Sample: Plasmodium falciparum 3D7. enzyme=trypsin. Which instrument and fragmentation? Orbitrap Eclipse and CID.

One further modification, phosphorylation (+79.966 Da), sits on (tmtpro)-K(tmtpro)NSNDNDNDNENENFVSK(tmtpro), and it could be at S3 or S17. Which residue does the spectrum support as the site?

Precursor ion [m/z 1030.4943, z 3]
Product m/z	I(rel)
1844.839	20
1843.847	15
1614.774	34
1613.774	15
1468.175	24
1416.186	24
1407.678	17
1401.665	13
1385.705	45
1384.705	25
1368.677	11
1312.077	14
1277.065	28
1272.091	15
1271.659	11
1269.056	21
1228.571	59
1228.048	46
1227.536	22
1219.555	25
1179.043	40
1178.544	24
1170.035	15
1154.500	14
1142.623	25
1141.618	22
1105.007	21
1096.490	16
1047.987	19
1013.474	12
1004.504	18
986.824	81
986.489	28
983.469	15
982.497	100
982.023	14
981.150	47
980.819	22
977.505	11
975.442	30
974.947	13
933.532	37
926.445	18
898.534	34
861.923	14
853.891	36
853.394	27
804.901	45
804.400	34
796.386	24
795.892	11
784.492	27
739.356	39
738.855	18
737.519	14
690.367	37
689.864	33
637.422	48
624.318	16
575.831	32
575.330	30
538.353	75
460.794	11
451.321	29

It sits on S3: (tmtpro)-K(tmtpro)NS(ph)NDNDNDNENENFVSK(tmtpro). Ion evidence (y2 at 538.353, y3 at 637.422 and y5 at 898.534) fits S3, not S17.

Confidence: 99%
Identified fragments: 451.321 is y1; 460.794 is b3-98(2+); 538.353 is y2; 575.330 is b5-98(2+); 575.831 is b5-98(2+)+i; 624.318 is b5(2+); 637.422 is y3; 689.864 is b7-98(2+); 690.367 is b7-98(2+)+i; 737.519 is b1; 738.855 is b7(2+); 784.492 is y4; 804.400 is b9-98(2+); 804.901 is b9-98(2+)+i; 853.394 is b9(2+); 853.891 is b9(2+)+i; 898.534 is y5; 1141.618 is y7; 1142.623 is y7+i; 1384.705 is y9; 1613.774 is y11